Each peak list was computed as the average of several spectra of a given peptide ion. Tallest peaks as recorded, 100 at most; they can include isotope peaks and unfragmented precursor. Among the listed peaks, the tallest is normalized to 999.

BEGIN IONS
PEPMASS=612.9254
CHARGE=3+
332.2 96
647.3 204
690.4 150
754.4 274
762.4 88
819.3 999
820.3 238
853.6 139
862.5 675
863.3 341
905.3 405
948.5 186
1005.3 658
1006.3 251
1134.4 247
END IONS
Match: LSEEDEEGEGDEDAGKK [99%]
Elemental formula: C72H113N19O37
Calculated monoisotopic mass: 1835.7545 Da
Intensity explained: 82%
Residues whose order the peaks leave open: S2-E3, E4-E6, E12-A14, G15-K17
Labelled peaks: 819.3: y8; 862.5: y16^2+; 1005.3: y10; 754.4: y14^2+; 1006.3: y10 iso1; 1134.4: y11; 820.3: y8 iso1; 647.3: y6; 948.5: y9; 853.6: y16-H2O^2+ or y16-NH3^2+; 332.2: y3; 762.4: y7

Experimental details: Source organism: Zea mays. Method used for fragmentation: HCD. The fragment scans are low resolution (about ±0.5 m/z).